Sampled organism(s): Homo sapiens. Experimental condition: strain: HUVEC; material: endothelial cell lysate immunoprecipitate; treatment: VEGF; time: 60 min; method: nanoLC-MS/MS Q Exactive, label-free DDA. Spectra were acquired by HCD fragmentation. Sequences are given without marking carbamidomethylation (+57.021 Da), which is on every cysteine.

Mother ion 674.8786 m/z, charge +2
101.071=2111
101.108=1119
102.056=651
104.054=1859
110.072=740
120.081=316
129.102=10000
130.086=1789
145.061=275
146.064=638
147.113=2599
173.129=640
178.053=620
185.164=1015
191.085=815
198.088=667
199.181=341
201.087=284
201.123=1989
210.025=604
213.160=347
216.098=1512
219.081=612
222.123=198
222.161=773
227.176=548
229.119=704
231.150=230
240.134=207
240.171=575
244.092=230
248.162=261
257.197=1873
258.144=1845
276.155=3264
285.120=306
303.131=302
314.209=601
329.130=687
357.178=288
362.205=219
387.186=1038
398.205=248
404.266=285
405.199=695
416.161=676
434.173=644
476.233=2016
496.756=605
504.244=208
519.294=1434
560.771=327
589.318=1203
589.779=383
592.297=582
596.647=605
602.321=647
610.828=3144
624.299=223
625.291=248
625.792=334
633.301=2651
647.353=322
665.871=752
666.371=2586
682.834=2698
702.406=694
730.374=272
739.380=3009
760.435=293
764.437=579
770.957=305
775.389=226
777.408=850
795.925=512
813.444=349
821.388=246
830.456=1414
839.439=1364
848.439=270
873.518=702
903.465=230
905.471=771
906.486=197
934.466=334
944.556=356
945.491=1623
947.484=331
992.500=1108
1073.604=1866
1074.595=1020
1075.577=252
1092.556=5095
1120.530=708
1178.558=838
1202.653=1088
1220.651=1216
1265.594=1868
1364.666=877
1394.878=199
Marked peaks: 147.113 y1, 276.155 y2, 405.199 y3, 476.233 y4, 589.318 y5, 702.406 y6, 830.456 y7, 945.491 y8, 1092.556 y9, 1220.651 y10, 610.828 y10^2+, 257.197 b2, 404.266 b3, 519.294 b4, 647.353 b5, 760.435 b6, 873.518 b7, 944.556 b8, 1073.604 b9, 1202.653 b10, 129.102 y1-H2O, 130.086 y1-NH3, 258.144 y2-H2O, 387.186 y3-H2O, 813.444 y7-NH3, 602.321 y10-NH3^2+, 240.171 b2-NH3, 101.108 a1, 665.871 precursor-H2O^2+, 666.371 precursor-NH3^2+, 199.181 internal LL-CO, 201.087 internal AE, 216.098 internal DQ-CO, 227.176 internal LL, 244.092 internal DQ, 357.178 internal DQL, 504.244 internal FDQL, 101.071 immonium Q, 102.056 immonium E, 120.081 immonium F
Top hit: KKFDQLLAEEK
ID confidence: high
Alternatives: none close
Precursor mass error: +2.1 ppm
Share of listed intensity explained: 58%
Bond coverage: 10 of 10
Stretches of unproven order: none